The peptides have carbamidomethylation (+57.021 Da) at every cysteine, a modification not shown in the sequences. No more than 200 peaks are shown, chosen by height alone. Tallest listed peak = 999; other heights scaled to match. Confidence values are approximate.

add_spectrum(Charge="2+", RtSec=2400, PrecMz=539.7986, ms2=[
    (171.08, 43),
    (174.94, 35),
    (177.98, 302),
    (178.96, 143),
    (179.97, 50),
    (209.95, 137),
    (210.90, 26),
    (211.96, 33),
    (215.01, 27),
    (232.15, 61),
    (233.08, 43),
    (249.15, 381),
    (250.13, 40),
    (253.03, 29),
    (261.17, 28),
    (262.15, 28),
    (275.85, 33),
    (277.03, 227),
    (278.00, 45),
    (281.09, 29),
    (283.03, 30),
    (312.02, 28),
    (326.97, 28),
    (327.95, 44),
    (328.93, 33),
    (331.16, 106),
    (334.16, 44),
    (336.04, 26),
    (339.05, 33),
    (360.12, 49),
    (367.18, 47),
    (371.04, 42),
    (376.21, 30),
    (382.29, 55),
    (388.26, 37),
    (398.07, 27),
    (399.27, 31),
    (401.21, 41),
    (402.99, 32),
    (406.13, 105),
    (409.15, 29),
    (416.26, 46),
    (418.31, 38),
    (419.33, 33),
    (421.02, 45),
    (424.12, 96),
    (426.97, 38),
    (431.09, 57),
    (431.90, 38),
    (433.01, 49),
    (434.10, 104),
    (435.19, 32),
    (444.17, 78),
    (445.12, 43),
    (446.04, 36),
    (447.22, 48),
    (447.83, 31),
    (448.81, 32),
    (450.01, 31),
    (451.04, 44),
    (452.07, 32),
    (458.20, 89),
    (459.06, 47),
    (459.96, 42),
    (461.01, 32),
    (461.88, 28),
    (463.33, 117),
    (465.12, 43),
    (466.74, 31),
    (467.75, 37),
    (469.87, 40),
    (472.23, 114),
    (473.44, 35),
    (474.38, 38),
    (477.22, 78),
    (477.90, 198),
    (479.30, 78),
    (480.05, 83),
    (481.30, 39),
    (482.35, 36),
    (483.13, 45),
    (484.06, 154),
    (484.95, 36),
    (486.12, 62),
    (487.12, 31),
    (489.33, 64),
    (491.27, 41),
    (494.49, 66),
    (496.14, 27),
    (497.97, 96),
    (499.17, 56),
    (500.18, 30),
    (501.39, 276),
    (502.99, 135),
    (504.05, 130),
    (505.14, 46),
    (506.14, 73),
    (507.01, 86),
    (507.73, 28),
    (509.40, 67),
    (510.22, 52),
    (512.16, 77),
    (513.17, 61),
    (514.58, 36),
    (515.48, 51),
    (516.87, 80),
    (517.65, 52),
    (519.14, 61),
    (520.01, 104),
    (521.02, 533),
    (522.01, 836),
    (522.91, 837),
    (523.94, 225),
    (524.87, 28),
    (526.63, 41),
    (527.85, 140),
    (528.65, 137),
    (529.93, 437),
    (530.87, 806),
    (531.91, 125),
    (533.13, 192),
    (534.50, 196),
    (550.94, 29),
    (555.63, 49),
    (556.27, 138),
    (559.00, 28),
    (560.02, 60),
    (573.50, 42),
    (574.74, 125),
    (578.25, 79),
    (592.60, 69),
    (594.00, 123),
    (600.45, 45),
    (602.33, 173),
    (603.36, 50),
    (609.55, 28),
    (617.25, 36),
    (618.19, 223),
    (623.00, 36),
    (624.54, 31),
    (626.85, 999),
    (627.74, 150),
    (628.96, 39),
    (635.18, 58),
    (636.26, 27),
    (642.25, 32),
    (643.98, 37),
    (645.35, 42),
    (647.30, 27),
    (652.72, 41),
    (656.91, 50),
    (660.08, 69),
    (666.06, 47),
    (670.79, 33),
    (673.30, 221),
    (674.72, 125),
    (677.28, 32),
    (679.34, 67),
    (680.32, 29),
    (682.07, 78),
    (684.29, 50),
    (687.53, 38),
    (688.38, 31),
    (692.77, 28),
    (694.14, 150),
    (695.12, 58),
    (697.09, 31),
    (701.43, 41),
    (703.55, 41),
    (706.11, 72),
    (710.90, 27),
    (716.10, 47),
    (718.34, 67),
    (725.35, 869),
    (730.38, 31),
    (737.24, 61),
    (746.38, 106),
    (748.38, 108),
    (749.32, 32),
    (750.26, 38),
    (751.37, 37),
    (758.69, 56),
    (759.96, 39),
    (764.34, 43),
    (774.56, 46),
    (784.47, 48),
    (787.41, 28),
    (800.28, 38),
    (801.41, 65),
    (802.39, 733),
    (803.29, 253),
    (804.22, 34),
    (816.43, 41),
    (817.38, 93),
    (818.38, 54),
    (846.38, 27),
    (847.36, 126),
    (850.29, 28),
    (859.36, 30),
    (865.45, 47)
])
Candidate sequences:
1) YIEATGIVGR	secure, 99%
Formula: C48H79N13O15; Calculated monoisotopic mass: 1077.5819 Da; Precursor error: +0.7 ppm; Backbone bonds with an ion: 7 of 9; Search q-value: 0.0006; Neutral mass: 1077.583 Da; Residues the ladder does not order: G6-I7, G9-R10
Interpreted peaks: 232.15 is y2 +GR; 331.16 is y3 +V; 501.39 is y5 +GI; 602.33 is y6 +T; 673.30 is y7 +A; 802.39 is y8 +E; 458.20 is y9²⁺ +I; 277.03 is b2 +YI; 406.13 is b3 +E; 477.22 is b4 +A; 578.25 is b5 +T; 748.38 is b7 +GI; 847.36 is b8 +V; 249.15 is a2; 530.87 is prec-H2O²⁺; 603.36 is y6 13C; 749.32 is b7 13C; 803.29 is y8 13C

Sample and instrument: Only two runs are present: one labelled as a control and one labelled 'PDSSalt', probably a salt treatment or a different sample type. Proteolysis was carried out with trypsin. Fragmentation technique: CID. Low-resolution MS/MS; allow 0.5 m/z on fragment masses.